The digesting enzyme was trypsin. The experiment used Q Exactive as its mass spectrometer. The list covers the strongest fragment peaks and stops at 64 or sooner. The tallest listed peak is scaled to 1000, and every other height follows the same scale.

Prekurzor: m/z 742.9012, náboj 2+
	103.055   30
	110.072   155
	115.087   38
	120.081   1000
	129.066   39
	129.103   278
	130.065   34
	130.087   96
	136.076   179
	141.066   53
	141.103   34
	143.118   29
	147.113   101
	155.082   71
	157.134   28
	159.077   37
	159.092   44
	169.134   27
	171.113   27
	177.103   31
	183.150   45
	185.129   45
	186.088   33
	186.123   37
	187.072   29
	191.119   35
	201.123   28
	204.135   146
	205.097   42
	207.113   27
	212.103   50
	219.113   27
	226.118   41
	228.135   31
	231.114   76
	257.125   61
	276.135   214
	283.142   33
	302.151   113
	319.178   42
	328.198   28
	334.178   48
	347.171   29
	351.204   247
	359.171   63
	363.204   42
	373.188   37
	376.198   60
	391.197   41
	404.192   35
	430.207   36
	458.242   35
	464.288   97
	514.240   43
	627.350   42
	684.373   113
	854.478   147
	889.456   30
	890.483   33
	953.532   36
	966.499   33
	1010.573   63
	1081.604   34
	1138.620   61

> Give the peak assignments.
147.113 → y1
204.135 → y2
351.204 → y3
464.288 → y4
627.350 → y5
684.373 → y6
854.478 → y8
1010.573 → y10
1081.604 → y11
1138.620 → y12
129.066 → b2
276.135 → b3
347.171 → b4
404.192 → b5
129.103 → y1-18
130.087 → y1-17
186.123 → y2-18
334.178 → y3-17
514.240 → b7-18
319.178 → a4
376.198 → a5
143.118 → internal-GI-28
171.113 → internal-GI
177.103 → internal-GF-28
186.088 → internal-GAG
191.119 → internal-FA-28
205.097 → internal-GF
219.113 → internal-FA
228.135 → internal-AGV
257.125 → internal-AGAG
391.197 → internal-GIGY
120.081 → F immonium
136.076 → Y immonium

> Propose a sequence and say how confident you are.
AGFAGAGVGIGYIFGK, very strong, 99%

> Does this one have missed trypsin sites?
The peptide contains none.

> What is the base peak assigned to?
m/z 120.081 is identified as F immonium, representing the immonium ion of phenylalanine.

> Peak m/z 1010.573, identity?
The ion y10 gives the peak at m/z 1010.573; it corresponds to the last 10 residues (GVGIGYIFGK), charge 1+.

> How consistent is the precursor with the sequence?
The m/z calculates to 742.8985, so the error is +3.7 ppm.